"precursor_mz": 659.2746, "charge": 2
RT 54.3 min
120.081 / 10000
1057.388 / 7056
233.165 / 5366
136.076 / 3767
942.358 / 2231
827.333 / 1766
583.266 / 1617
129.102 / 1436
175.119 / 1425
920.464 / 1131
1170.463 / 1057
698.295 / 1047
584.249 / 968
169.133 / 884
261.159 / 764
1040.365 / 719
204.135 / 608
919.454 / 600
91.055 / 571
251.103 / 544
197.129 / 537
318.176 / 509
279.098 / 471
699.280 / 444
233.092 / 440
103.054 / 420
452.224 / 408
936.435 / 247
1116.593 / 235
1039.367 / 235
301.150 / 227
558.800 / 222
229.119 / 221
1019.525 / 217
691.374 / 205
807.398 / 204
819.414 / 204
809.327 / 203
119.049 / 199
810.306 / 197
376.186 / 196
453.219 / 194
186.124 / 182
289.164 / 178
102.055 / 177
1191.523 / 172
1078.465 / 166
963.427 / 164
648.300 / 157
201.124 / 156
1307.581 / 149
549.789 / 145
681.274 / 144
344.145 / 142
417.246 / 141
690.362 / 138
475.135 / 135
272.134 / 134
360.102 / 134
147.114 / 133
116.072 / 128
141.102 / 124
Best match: FLDDQ(deam)DMYNR
Assignment confidence: highly likely, 95%
Precursor error: +0.3 ppm
Bonds covered: 9 of 9
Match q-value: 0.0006
Measured neutral mass: 1316.535 Da
Order taken from the database: none
Annotated peaks: F immonium (120.081), Y immonium (136.076), y1 (175.119), internal LD-CO (201.124), internal LD (229.119), a2 (233.165), b2 (261.159), y2-NH3 (272.134), y2 (289.164), internal LDD (344.145), internal DDQ(deam) (360.102), b3 (376.186), y3 (452.224), y4 (583.266), y5-NH3 (681.274), y5 (698.295), y6-H2O (809.327), y6-NH3 (810.306), y6 (827.333), y7 (942.358), y8-H2O (1039.367), y8-NH3 (1040.365), y8 (1057.388), y9 (1170.463)

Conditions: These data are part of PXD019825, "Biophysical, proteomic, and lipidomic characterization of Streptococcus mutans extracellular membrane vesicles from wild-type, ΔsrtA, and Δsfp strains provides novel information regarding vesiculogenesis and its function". Species of origin: Streptococcus mutans serotype C. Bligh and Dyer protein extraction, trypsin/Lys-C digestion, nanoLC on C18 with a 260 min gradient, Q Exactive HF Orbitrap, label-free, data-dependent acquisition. Conditions of this sample: material: cytoplasmic membrane; medium: Terleckyj defined medium; genotype: sfp deletion. Enzymatic digestion was performed using trypsin. These spectra were measured on Q Exactive HF.